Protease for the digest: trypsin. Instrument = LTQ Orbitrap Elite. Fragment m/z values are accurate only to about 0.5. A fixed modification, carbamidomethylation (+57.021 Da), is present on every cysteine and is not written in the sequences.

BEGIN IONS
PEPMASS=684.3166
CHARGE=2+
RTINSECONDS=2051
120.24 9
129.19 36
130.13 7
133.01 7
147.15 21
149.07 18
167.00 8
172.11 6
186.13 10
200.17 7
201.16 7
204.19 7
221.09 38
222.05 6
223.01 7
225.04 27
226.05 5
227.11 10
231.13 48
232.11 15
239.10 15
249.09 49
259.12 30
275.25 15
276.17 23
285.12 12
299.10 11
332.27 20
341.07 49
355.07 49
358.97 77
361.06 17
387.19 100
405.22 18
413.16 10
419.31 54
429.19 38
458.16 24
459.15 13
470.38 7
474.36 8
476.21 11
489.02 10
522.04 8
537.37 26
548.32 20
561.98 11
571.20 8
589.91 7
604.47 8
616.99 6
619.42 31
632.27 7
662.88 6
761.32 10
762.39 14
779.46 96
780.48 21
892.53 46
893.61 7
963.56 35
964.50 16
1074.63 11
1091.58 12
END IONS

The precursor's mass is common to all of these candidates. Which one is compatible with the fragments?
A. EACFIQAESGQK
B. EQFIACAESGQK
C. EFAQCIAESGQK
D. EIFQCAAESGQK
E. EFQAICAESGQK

E
Matched b and y ions per candidate: 8 for A, 9 for B, 9 for C, 6 for D and 12 for E.

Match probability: 0.99
Marked peaks: 147.15 y_1; 275.25 y_2; 332.27 y_3; 419.31 y_4; 548.32 y_5; 619.42 y_6; 779.46 y_7; 892.53 y_8; 963.56 y_9; 1091.58 y_10; 405.22 b_3; 476.21 b_4; 129.19 y_1-H2O; 761.32 y_7-H2O; 762.39 y_7-NH3; 1074.63 y_10-NH3; 537.37 y_10-H2O++; 259.12 b_2-H2O; 387.19 b_3-H2O; 249.09 a_2; 120.24 imm(F); 780.48 y_7 isotope; 893.61 y_8 isotope; 964.50 y_9 isotope